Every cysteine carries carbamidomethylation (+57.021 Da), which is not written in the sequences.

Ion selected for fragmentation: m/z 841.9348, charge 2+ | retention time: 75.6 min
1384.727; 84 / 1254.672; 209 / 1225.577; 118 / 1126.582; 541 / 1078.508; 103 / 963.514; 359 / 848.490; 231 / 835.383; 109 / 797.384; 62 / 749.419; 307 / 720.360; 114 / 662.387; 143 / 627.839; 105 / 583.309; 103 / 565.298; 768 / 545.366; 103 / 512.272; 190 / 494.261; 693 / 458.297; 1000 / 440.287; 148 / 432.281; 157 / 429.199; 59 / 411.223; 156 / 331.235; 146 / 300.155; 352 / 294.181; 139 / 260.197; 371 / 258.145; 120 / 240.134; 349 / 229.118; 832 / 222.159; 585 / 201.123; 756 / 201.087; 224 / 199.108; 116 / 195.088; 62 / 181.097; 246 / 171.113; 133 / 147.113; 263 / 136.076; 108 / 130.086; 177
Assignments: [(147.113, "y1 +K"), (260.197, "y2 +L"), (458.297, "y4 +PT"), (662.387, "y6 +GF"), (749.419, "y7 +S"), (848.490, "y8 +V"), (963.514, "y9 +D"), (1126.582, "y10 +Y"), (1254.672, "y11 +K"), (627.839, "y11++"), (229.118, "b2 +DL"), (300.155, "b3 +A"), (429.199, "b4 +E"), (720.360, "b6 +KY"), (835.383, "b7 +D"), (1078.508, "b10 +VSG"), (1225.577, "b11 +F"), (130.086, "y1-NH3"), (440.287, "y4-H2O"), (201.123, "a2"), (171.113, "internal PT-CO"), (181.097, "internal PT-H2O"), (199.108, "internal PT"), (201.087, "internal AE"), (240.134, "internal EK-H2O"), (258.145, "internal EK"), (136.076, "imm(Y)")]
Candidate sequences:
  DLAEKYDVSGFPTLK - 0.99
Modifications: none
Elemental formula: C77H119N17O25
Calculated monoisotopic mass: 1681.8563 Da
Mass error: -0.7 ppm
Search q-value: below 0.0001
Residues whose order the peaks leave open: D1-L2, P12-T13

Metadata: The biological material was derived from Cajanus cajan. Conditions of this sample: material: leaf. Protease used: trypsin. The experiment used Q Exactive HF as its mass spectrometer.